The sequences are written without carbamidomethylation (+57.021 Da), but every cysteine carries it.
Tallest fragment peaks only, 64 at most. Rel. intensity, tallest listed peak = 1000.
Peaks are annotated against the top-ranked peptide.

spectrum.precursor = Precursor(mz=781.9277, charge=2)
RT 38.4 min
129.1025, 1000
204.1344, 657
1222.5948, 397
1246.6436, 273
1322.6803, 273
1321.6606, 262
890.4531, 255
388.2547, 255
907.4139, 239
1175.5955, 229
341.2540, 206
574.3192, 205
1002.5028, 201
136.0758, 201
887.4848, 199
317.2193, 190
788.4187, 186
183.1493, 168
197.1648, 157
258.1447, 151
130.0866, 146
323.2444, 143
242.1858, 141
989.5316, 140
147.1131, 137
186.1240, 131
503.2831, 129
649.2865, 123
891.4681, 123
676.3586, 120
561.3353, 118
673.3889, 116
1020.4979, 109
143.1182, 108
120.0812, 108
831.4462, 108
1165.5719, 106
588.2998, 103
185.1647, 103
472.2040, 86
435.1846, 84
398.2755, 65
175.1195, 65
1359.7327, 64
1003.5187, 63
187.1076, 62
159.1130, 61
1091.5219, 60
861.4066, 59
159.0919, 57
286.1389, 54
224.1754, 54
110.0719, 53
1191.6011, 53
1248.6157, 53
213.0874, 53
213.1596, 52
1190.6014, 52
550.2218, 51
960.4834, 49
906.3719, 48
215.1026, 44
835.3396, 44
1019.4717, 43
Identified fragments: y(1)-18 129.1025; y(1)-17 130.0866; immonium Y 136.0758; y(1) 147.1131; LV-28 internal 185.1647; y(2)-18 186.1240; y(2)-17 187.1076; y(2) 204.1344; LV internal 213.1596; DV internal 215.1026; b(2)-18 224.1754; b(2) 242.1858; DVA internal 286.1389; y(3) 317.2193; b(3)-18 323.2444; b(3) 341.2540; y(4) 388.2547; b(4) 398.2755; VGYD internal 435.1846; y(5) 503.2831; b(5) 561.3353; y(6) 574.3192; b(11)^2+ 588.2998; y(7) 673.3889; b(6) 676.3586; y(8) 788.4187; y(9) 887.4848; b(8) 890.4531; b(9) 989.5316; y(10) 1002.5028; y(11) 1165.5719; b(11) 1175.5955; y(12) 1222.5948; b(12) 1246.6436; y(13) 1321.6606
Putative IDs:
- KLVGYDVDVADAIGK: high
Intensity explained: 72%
Backbone bonds with an ion: 13 of 14
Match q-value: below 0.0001
Precursor neutral mass: 1561.841 Da
Stretches of unproven order: K1-L2

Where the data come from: Proteins were subjected to digestion with trypsin. Acquired on Q Exactive HF with HCD.